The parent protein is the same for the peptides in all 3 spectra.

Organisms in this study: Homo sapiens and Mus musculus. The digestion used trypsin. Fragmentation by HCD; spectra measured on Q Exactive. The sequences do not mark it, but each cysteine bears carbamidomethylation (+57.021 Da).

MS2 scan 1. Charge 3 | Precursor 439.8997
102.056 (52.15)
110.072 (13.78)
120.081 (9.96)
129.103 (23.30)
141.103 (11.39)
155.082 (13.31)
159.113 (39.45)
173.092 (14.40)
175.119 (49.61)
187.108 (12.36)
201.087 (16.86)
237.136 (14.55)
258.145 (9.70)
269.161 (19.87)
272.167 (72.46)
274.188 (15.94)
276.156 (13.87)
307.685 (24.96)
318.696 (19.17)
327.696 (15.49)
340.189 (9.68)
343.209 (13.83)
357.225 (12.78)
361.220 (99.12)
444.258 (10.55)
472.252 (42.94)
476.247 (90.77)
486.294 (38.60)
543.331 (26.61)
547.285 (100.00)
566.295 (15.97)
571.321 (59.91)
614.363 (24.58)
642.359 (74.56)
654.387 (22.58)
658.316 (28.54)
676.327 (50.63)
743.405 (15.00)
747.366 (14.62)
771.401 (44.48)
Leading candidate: SVREVAEADSVR - near certain
Annotation:
y(1) 175.119
y(2) 274.188
y(3) 361.220
y(4) 476.247
y(5) 547.285
y(6) 676.327
y(7) 747.366
y(10)++ 566.295
b(2) 187.108
b(3) 343.209
b(4) 472.252
b(5) 571.321
b(6) 642.359
b(7) 771.401
y(6)-H2O 658.316
a(2) 159.113
a(4) 444.258
a(6) 614.363
a(7) 743.405
AE-CO internal 173.092
AE internal 201.087
imm(E) 102.056

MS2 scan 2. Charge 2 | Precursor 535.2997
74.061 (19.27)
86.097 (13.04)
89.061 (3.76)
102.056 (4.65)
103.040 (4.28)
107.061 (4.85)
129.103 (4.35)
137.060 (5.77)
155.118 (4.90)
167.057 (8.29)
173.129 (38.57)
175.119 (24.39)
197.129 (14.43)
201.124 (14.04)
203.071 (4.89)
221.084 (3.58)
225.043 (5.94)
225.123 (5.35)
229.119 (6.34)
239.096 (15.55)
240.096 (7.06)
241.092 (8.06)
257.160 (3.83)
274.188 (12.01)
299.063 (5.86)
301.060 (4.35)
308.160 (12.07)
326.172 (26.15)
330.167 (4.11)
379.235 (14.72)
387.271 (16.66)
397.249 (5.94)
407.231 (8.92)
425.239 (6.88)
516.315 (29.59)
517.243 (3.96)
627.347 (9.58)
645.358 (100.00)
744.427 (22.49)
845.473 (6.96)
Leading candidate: [Gln->pyro-Glu]-QITVEELVR - near certain
Annotation:
y(1) 175.119
y(2) 274.188
y(3) 387.271
y(4) 516.315
y(5) 645.358
y(6) 744.427
y(7) 845.473
b(2) 225.123
b(3) 326.172
b(4) 425.239
y(2)-NH3 257.160
y(5)-H2O 627.347
b(3)-H2O 308.160
b(4)-H2O 407.231
a(2) 197.129
TV-CO internal 173.129
TV internal 201.124
VE internal 229.119
TVE internal 330.167
imm(T) 74.061
imm(L/I) 86.097
imm(E) 102.056

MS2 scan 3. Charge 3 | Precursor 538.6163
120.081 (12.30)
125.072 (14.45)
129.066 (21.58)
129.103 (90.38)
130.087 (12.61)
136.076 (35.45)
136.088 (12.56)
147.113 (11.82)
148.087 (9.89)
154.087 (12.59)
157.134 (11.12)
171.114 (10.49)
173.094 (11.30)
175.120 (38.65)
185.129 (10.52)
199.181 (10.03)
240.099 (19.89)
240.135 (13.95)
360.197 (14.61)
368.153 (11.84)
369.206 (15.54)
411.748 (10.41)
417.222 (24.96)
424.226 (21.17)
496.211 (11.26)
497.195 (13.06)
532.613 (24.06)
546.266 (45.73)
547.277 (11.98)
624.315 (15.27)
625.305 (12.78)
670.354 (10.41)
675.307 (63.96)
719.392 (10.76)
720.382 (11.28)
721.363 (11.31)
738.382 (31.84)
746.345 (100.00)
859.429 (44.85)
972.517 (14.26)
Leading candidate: QQQEKLLAEENQR - near certain
Annotation:
y(1) 175.120
y(3) 417.222
y(4) 546.266
y(5) 675.307
y(6) 746.345
y(7) 859.429
y(8) 972.517
y(11)-H2O++ 670.354
b(2)-NH3 240.099
b(4)-H2O 496.211
b(4)-NH3 497.195
b(5)-H2O 624.315
b(6)-NH3 738.382
b(6)-H2O++ 369.206
precursor-H2O+++ 532.613
LA-CO internal 157.134
LA internal 185.129

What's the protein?
Plectin (Plec, Q9QXS1, Mus musculus).